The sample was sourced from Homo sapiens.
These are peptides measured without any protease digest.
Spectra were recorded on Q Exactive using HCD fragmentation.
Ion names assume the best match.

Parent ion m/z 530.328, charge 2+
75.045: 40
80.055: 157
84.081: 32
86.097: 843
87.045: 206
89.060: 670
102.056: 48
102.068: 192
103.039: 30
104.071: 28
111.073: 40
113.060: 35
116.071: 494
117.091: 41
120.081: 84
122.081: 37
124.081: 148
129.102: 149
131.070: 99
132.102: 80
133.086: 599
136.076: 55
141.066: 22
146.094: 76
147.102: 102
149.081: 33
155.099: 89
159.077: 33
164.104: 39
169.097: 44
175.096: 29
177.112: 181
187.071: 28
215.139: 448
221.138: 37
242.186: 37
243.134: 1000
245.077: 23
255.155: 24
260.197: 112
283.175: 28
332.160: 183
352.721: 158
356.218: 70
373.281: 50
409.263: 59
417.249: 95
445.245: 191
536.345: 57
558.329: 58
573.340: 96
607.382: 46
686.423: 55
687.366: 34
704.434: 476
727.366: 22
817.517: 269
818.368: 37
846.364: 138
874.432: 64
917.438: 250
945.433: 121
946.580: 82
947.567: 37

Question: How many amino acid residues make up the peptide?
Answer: Residue count: 9.

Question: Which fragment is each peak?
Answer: y1 (132.102), y2 (260.197), y3 (373.281), y4 (536.345), y5 (607.382), y6 (704.434), y6²⁺ (352.721), y7 (817.517), y7²⁺ (409.263), b2 (243.134), b3 (356.218), b6 (687.366), y2-H2O (242.186), a2 (215.139), internal PA (169.097), internal PAY (332.160), internal LPAY (445.245), internal PAYLK (573.340), K-NH3 immonium (84.081), L/I immonium (86.097), E immonium (102.056), Y immonium (136.076)

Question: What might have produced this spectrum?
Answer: IELPAYLKL
Estimated probability: 99%
Competing matches: none found

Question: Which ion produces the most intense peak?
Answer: m/z 243.134 is due to b2, that is, the first 2 residues (IE), charge 1+.

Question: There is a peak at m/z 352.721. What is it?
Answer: m/z 352.721 is due to y6²⁺, that is, the last 6 residues (PAYLKL), charge 2+.

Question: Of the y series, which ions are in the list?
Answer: y1, y2, y3, y4, y5, y6 and y7.